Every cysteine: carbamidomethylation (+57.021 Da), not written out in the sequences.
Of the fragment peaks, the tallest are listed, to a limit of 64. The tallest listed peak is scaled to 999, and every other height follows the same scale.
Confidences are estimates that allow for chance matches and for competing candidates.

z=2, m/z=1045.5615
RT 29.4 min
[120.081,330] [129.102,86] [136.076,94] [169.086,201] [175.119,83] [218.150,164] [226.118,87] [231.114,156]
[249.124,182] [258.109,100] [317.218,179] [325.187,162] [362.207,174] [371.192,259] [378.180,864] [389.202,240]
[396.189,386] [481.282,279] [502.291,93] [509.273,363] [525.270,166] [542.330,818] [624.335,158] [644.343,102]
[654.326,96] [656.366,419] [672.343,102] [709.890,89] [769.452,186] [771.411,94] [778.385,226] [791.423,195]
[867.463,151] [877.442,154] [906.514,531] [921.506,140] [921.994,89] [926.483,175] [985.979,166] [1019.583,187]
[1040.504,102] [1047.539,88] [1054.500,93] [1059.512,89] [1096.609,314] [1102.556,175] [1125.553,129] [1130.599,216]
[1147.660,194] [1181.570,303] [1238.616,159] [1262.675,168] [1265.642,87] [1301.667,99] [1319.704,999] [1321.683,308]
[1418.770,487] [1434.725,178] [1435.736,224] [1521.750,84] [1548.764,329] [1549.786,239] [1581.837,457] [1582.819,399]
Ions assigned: y12 = 1319.70, b3-H2O = 378.18, y5 = 542.33, y8 = 906.51, y13 = 1418.77, y14 = 1581.84, y6 = 656.37, b3 = 396.19, b4 = 509.27, immonium F = 120.08, b13 = 1548.76, b11 = 1321.68, a4 = 481.28, b12 isotope = 1435.74, y14++ = 791.42, y10 = 1147.66, y9 = 1019.58, y7 = 769.45, b2 = 249.12, y3 = 317.22, b12 = 1434.73, TFL internal = 362.21, y11 = 1262.68, TFLY internal = 525.27, y2 = 218.15, LNP internal = 325.19, b2-H2O = 231.11, y16++ = 921.51, a5 = 644.34, b5 = 672.34, b5-H2O = 654.33, b6 = 771.41, immonium Y = 136.08, b9-NH3 = 1054.50, y13++ = 709.89, PQ internal = 226.12, y1-H2O = 129.10
ID: FTFLYVGDQLHLNPQVAK
Posterior probability: 99%
Modified residues: none | Elemental formula: C99H148N24O26 | Calculated mass: 2089.0997 Da | Backbone bonds with an ion: 14 of 17 | Taxon: Homo sapiens | Neutral mass: 2089.108 Da

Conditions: Source organism: Homo sapiens. Recorded for this sample: run type: fraction series; strain: HEK293; material: cells; fraction: 15. Peptides were produced with trypsin as the protease. Method used for fragmentation: HCD.